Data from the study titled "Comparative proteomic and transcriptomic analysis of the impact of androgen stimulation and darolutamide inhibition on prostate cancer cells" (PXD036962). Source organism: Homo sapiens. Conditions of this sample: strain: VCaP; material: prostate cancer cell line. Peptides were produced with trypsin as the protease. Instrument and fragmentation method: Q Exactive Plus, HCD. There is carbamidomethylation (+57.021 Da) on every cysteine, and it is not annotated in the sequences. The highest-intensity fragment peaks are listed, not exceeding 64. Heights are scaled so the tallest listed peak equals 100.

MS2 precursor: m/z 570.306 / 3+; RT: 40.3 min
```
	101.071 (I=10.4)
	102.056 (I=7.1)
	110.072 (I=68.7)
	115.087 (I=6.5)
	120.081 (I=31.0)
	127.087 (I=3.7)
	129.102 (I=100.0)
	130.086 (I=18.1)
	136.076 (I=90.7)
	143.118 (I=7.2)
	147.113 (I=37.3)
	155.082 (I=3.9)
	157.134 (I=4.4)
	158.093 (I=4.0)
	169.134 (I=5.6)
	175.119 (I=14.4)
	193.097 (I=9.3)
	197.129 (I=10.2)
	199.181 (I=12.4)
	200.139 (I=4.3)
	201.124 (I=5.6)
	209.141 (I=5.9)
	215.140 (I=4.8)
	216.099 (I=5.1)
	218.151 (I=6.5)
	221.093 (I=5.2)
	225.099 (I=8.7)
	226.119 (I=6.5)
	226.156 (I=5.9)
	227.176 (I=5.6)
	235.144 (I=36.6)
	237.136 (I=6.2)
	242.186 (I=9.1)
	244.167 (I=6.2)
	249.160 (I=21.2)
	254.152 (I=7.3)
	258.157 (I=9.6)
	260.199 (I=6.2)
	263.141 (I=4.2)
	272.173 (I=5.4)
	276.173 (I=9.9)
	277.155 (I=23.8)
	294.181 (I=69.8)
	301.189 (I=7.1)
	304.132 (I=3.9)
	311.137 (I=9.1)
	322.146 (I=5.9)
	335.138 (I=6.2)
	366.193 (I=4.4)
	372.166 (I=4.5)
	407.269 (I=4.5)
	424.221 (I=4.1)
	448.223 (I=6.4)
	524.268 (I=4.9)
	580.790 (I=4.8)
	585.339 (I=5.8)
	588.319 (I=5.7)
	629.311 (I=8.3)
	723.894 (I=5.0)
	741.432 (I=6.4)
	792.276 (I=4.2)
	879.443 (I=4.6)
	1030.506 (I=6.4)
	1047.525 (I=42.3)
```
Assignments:
- 147.113: y(1) +K
- 218.151: y(2) +A
- 879.443: y(8)
- 1047.525: y(10) +PA
- 524.268: y(10)^2
- 588.319: y(11)^2 +K
- 723.894: y(14)^2 +GTI
- 263.141: b(2) +VY
- 129.102: y(1)-H2O
- 130.086: y(1)-NH3
- 200.139: y(2)-H2O
- 201.124: y(2)-NH3
- 1030.506: y(10)-NH3
- 741.432: b(7)-H2O
- 235.144: a(2)
- 101.071: imm(Q)
- 120.081: imm(F)
- 136.076: imm(Y)
Sequence: VYGTIKPAFNQNSAAK
Reliability: probable, 90%
Calculated monoisotopic mass: 1707.8944 Da
Matched intensity: 48%
Cleavages seen: 6 of 15
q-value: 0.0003
Protein: SH3 and multiple ankyrin repeat domains protein 2 (SHANK2, Q9UPX8)
Location: 916-931
Organism: Homo sapiens
Residues the ladder does not order: V1-Y2, G3-I5, P7-A8, F9-A14